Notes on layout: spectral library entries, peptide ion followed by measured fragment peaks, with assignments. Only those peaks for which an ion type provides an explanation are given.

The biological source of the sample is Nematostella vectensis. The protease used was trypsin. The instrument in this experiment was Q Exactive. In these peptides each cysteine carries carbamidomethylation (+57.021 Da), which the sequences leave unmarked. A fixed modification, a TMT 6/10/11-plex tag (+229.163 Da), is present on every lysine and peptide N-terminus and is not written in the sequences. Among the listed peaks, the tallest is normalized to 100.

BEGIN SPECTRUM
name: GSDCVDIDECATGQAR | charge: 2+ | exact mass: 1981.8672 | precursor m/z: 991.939
mz	Abund	annotation
863.373	100	b6
489.249	99	b3
892.391	90	y8
1120.501	66	y10
230.169	66	cleaved tag
1091.484	56	b8
175.118	47	y1
1494.626	46	y13
763.348	26	y7
649.279	26	b4
1235.528	22	y11
976.456	21	b7
1220.527	21	b9
287.191	19	b1
748.347	19	b5
1007.416	19	y9
720.352	13	a5
1380.556	12	b10
1609.654	11	b13
431.234	11	y4
374.223	11	b2
1334.596	11	y12
229.129	10	y2-NH3
346.228	9	a2
603.318	9	y6
158.092	9	y1-NH3
112.087	8	Imm-R-NH3
1451.591	7	b11
532.282	7	y5
246.155	7	y2
133.043	7	Imm-C(cam)
1696.681	7	y15
621.285	7	a4
259.195	7	a1
874.381	6	y8-H2O
414.208	6	y4-NH3
1552.629	5	b12
186.087	5	internal GQ
101.071	5	Imm-Q
1737.712	5	b14
287.134	4	internal TGQ
1218.498	4	y11-NH3
515.257	4	y5-NH3
245.076	4	internal DE
1477.605	4	y13-NH3
746.320	3	y7-NH3
1352.556	3	a10
333.121	3	internal CAT
229.118	3	internal DI
END SPECTRUM
Probability correct: 99%

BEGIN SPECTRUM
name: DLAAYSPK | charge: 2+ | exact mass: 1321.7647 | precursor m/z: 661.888
mz	Abund	annotation
473.327	100	y2
230.169	80	cleaved tag
345.196	64	b1
600.353	53	b4
529.317	52	b3
850.447	40	b6
763.415	39	b5
560.358	37	y3
458.280	34	b2
376.274	26	y1
723.421	25	y4
794.458	25	y5
865.495	23	y6
136.075	18	Imm-Y
430.285	17	a2
978.579	14	y7
735.421	11	a5
501.322	8	a3
822.453	7	a6
832.437	7	b6-H2O
572.358	6	a4
542.348	4	y3-H2O
185.091	2	internal SP
947.507	1	b7
705.412	1	y4-H2O
185.128	1	internal LA
776.449	1	y5-H2O
END SPECTRUM
Probability correct: 99%

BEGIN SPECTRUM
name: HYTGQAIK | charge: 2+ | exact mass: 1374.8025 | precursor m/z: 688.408
mz	Abund	annotation
230.170	100	cleaved tag
376.275	50	y1
367.228	47	b1
1009.585	37	y7
846.521	27	y6
339.233	19	a1
745.474	18	y5
530.291	17	b2
560.395	16	y3
887.452	14	b6
136.075	13	Imm-Y
816.416	12	b5
631.339	11	b3
489.358	10	y2
1000.539	10	b7
110.071	7	Imm-H
502.296	7	a2
788.425	3	a5
101.071	3	Imm-Q
603.344	3	a3
859.462	2	a6
408.711	2	b5^2+
358.172	2	internal TGQA
END SPECTRUM
Probability correct: 98%

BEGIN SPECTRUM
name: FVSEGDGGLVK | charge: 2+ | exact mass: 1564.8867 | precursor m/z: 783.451
mz	Abund	annotation
230.169	100	cleaved tag
376.274	57	y1
377.237	49	b1
702.469	44	y5
864.426	36	b6
476.305	26	b2
1090.589	23	y9
349.242	18	a1
1091.553	17	b9
874.519	17	y7
120.081	16	Imm-F
692.379	15	b4
475.343	15	y2
978.469	15	b8
1189.659	14	y10
1190.621	12	b10
563.337	11	b3
448.310	10	a2
664.384	6	a4
1003.559	6	y8
1063.559	6	a9
645.448	5	y4
588.426	5	y3
749.399	4	b5
921.449	4	b7
817.491	4	y6
674.368	2	b4-H2O
1162.629	2	a10
228.134	2	internal GGL
1072.578	2	y9-H2O
230.077	2	internal GDG
846.421	2	b6-H2O
END SPECTRUM
Probability correct: 99%